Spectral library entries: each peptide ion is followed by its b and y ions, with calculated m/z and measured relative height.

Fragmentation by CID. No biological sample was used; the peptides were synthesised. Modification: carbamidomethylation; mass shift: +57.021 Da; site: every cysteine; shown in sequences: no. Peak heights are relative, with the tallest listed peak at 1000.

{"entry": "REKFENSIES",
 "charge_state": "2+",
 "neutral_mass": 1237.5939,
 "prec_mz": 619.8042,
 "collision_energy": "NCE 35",
 "productMz": [235.092,286.151,345.682,348.177,402.704,414.246,435.209,446.220,477.232,502.762,541.754,549.251,561.314,567.283,678.294,690.357,804.400,825.362,891.432,953.457,1004.516,1082.500,1133.559],
 "y": [47,113,25,25,88,135,24,58,3,311,1,83,115,1000,12,282,221,22,119,28,467,7,10],
 "ann": ["y2+","b2+","b5++","y3+","b6++","b3+","y4+","b7++","y8++","b8++","y9++","y5+","b4+","b9++","y6+","b5+","b6+","y7+","b7+","y8+","b8+","y9+","b9+"]}

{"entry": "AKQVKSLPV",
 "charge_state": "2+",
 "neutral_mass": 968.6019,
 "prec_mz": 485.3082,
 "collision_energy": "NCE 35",
 "productMz": [200.139,215.139,272.179,278.184,328.198,328.223,378.242,385.742,415.255,426.769,427.266,449.790,543.350,555.361,642.393,642.419,755.477,770.477,852.530,898.572],
 "y": [356,1000,2,1,225,225,17,15,21,476,476,160,237,162,418,418,968,755,14,2],
 "ann": ["b2+","y2+","y5++","b5++","b3+","y3+","b7++","y7++","y4+","b8++","b4+","y8++","y5+","b5+","b6+","y6+","b7+","y7+","b8+","y8+"]}

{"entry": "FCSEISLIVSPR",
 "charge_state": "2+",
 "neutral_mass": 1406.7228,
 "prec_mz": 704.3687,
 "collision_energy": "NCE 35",
 "productMz": [272.172,308.106,359.204,395.138,458.272,507.303,524.181,550.819,571.356,630.834,637.265,684.440,724.297,771.472,837.381,884.556,950.465,1013.599,1049.534,1100.631,1136.566,1233.618,1260.662],
 "y": [194,215,1000,48,516,20,116,8,559,108,264,173,80,683,187,290,268,136,679,800,166,12,12],
 "ann": ["y2+","b2+","y3+","b3+","y4+","y9++","b4+","y10++","y5+","y11++","b5+","y6+","b6+","y7+","b7+","y8+","b8+","y9+","b9+","y10+","b10+","b11+","y11+"]}

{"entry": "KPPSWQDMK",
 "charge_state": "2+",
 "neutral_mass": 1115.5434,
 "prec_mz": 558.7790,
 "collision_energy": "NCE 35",
 "productMz": [205.624,226.155,261.123,278.153,323.208,393.180,397.679,410.240,446.205,494.731,521.239,596.319,707.318,724.378,794.350,839.405,891.403,970.445,988.456],
 "y": [1,62,21,420,4,16,7,4,42,1000,23,18,14,14,49,744,360,109,300],
 "ann": ["b4++","b2+","y4++","y2+","b3+","y3+","y6++","b4+","y7++","y8++","y4+","b5+","y5+","b6+","y6+","b7+","y7+","b8+","y8+"]}

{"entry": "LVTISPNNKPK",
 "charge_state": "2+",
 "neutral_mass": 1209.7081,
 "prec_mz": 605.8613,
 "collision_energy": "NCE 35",
 "productMz": [213.160,244.166,300.677,314.207,349.203,372.261,392.719,427.292,449.261,484.282,486.303,499.785,514.324,549.319,697.399,725.419,784.431,839.462,897.515,967.557,998.563,1064.610,1097.631],
 "y": [157,105,14,193,52,31,100,39,99,60,74,1000,127,144,688,17,948,21,282,77,501,52,11],
 "ann": ["b2+","y2+","y5++","b3+","y6++","y3+","y7++","b4+","y8++","b9++","y4+","y9++","b5+","y10++","y6+","b7+","y7+","b8+","y8+","b9+","y9+","b10+","y10+"]}

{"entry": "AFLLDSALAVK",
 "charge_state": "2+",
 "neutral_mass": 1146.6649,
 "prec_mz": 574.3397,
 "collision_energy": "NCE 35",
 "productMz": [219.113,246.181,317.218,332.197,408.745,430.302,445.281,465.287,501.340,538.821,560.308,588.372,647.340,703.398,718.377,816.483,831.461,902.498,929.567,1001.567,1076.635],
 "y": [371,67,151,533,2,119,288,330,80,43,138,212,41,1000,80,984,148,119,853,243,3],
 "ann": ["b2+","y2+","y3+","b3+","y8++","y4+","b4+","y9++","y5+","y10++","b5+","y6+","b6+","y7+","b7+","y8+","b8+","b9+","y9+","b10+","y10+"]}

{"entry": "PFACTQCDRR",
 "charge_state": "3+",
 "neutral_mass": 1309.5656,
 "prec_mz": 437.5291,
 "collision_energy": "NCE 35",
 "productMz": [166.114,175.119,223.627,245.128,303.642,316.166,331.220,367.672,418.196,446.247,476.196,498.211,533.729,568.734,606.278,607.264,705.302,734.336,865.333,980.360],
 "y": [90,17,1,66,2,19,45,5,30,2,6,108,1000,6,6,723,2,1,1,39],
 "ann": ["y2++","y1+","y3++","b2+","y4++","b3+","y2+","y5++","y6++","y3+","b4+","y7++","y8++","b9++","y4+","y9++","b6+","y5+","b7+","b8+"]}